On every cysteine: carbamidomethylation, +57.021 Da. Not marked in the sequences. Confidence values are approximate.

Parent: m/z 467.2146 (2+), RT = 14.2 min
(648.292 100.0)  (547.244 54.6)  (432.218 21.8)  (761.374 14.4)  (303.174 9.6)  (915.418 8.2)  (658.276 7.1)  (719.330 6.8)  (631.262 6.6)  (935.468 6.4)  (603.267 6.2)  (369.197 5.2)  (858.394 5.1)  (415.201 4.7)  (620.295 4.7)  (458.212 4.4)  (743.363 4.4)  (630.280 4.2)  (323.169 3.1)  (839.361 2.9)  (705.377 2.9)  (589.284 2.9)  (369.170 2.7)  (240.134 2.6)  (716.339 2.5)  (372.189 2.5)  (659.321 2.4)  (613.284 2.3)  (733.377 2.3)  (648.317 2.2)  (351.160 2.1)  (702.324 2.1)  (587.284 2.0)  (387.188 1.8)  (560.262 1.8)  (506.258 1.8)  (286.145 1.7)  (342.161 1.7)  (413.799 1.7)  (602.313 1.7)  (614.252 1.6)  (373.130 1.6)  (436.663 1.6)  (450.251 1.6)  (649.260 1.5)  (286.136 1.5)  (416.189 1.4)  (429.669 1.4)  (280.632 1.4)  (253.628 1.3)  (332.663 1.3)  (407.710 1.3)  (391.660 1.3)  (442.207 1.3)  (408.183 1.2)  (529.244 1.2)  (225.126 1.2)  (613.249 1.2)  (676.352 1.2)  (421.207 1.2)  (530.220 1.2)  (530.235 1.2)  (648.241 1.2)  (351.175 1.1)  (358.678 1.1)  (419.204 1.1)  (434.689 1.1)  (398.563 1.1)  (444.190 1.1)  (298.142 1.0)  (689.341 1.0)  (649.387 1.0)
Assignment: GDLTDEQR (confidence 99%)
Molecular formula: C36H60N12O17 | Error: -5.7 ppm | Matched intensity: 67% | Cleavages seen: 5 of 7 | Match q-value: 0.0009 | Cleavage: one end was not made by the enzyme | Stretches of unproven order: G1-D2, Q7-R8
Annotated peaks: b(3) = 286.136 | y(2)-NH3 = 286.145 | y(2) = 303.174 | b(4)-H2O = 369.170 | y(6)-H2O++ = 372.189 | b(4) = 387.188 | y(3)-NH3 = 415.201 | y(3) = 432.218 | precursor-H2O++ = 458.212 | y(4)-H2O = 529.244 | y(4)-NH3 = 530.220 | y(4) = 547.244 | b(6)-H2O = 613.249 | y(5)-H2O = 630.280 | b(6) = 631.262 | y(5) = 648.292 | y(6)-H2O = 743.363 | y(6) = 761.374 | y(7)-H2O = 858.394

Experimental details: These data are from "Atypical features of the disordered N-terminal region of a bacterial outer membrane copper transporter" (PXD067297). Taxonomy: Caulobacter vibrioides NA1000. The sample: strain: NA1000; medium: PYE. The enzyme used for digestion was trypsin. Acquisition instrument: timsTOF Pro.